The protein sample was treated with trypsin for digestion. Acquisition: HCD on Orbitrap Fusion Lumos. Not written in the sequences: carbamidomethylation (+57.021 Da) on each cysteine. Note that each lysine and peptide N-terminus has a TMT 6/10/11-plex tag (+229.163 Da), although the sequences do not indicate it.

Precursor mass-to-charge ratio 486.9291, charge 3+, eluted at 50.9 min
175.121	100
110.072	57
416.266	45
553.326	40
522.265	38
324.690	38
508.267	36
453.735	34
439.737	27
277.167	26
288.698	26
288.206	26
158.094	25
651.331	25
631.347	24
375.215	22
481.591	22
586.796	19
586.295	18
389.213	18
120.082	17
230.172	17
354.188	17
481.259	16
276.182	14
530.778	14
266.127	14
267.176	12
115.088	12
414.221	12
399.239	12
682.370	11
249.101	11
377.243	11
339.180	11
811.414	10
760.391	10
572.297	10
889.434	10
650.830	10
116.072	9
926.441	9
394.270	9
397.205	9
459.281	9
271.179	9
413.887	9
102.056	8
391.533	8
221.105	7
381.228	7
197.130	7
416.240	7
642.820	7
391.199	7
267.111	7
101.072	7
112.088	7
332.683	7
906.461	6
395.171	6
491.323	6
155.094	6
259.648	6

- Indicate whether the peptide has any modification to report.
  No reportable modification.

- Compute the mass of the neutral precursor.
  1457.765 Da; that is (m/z − 1.00728) times 3.

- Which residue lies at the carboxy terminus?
  Arginine (R).

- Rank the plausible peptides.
  FRDEEHQLR (99%)

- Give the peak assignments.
  immonium Q 101.072, immonium E 102.056, immonium H 110.072, immonium R-NH3 112.088, immonium F 120.082, y1-NH3 158.094, y1 175.121, tag ion 230.172, int. EH-H2O 249.101, int. HQ 266.127, int. EH 267.111, b2++ 267.176, y2-NH3 271.179, y4++ 277.167, y2 288.206, b3++ 324.690, y5-H2O++ 332.683, b1 377.243, b4++ 389.213, int. EHQ 395.171, y6-H2O++ 397.205, y3-NH3 399.239, y3 416.266, b5++ 453.735, precursor-NH3+++ 481.259, precursor-NH3+++ isotope 481.591, b6++ 522.265, y4 553.326, b7++ 586.295, b7++ isotope 586.796, b3-NH3 631.347, y5 682.370, b4-NH3 760.391, y6 811.414, b5-NH3 889.434, b5 906.461, y7 926.441

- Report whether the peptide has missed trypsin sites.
  1; cleavage was missed after R2.

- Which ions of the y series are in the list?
  y1, y2, y3, y4, y5, y6 and y7.